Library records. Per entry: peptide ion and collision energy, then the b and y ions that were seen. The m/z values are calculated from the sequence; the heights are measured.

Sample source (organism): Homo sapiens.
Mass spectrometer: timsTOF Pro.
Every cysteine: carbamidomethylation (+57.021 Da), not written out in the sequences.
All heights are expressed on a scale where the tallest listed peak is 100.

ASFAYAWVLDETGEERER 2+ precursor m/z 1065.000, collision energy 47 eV
304.162	23	y2
377.182	100	b4
460.263	49	y3
540.245	46	b5
589.305	40	y4
611.282	12	b6
718.348	53	y5
876.417	22	y7
1005.460	51	y8
1124.541	39	b10
1233.571	30	y10

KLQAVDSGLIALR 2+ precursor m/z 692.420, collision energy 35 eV
288.203	5	y2
359.240	37	y3
370.245	100	b3
441.282	25	b4
472.324	15	y4
540.350	17	b5
585.408	11	y5
642.430	30	y6
655.377	26	b6
729.462	34	y7
742.409	14	b7
844.489	47	y8
943.557	62	y9
1014.594	20	y10
1025.599	4	b10
1096.636	12	b11
1142.653	34	y11
1255.737	23	y12

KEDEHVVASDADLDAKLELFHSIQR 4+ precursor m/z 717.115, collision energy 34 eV
303.178	24	y2
320.140	60	b5++
320.680	27	y5++
369.674	31	b6++
373.172	39	b3
394.214	26	y6++
416.262	21	y3
419.209	64	b7++
450.756	22	y7++
454.727	39	b8++
498.243	23	b9++
502.214	26	b4
503.294	44	y4
515.277	46	y8++
555.757	33	b10++
571.819	31	y9++
591.275	27	b11++
635.867	33	y10++
639.273	67	b5
640.353	23	y5
648.789	42	b12++
671.385	50	y11++
705.331	24	b13++
728.899	33	y12++
738.342	100	b6
762.844	16	b14++
785.441	27	y13++
787.421	79	y6
837.410	20	b7
842.954	18	y14++
862.410	28	b16++
878.473	10	y15++
900.505	32	y7
908.447	23	b8
935.987	22	y16++
979.503	43	y17++
995.479	25	b9
1015.021	29	y18++
1029.548	27	y8
1040.016	8	b19++
1064.555	25	y19++
1110.506	16	b10
1113.550	11	b20++
1114.089	12	y20++
1142.632	28	y9
1181.543	16	b11
1296.570	17	b12
1341.764	4	y11

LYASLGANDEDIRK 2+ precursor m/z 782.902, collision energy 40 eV
277.155	72	b2
348.192	72	b3
416.298	100	y3
435.224	76	b4
531.325	37	y4
548.308	25	b5
605.329	19	b6
660.367	20	y5
775.394	60	y6
889.437	54	y7
905.436	31	b9
960.474	47	y8
1017.496	94	y9
1130.580	48	y10
1217.612	16	y11
1288.649	44	y12

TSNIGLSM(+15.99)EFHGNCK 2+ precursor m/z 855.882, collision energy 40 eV
303.130	50	b3
307.143	50	y2
416.214	9	b4
473.235	31	b5
478.208	38	y4
586.320	38	b6
615.267	63	y5
762.335	30	y6
1096.498	21	b10
1125.445	100	y9
1233.557	30	b11
1238.529	28	y10
1295.551	33	y11
1408.635	8	y12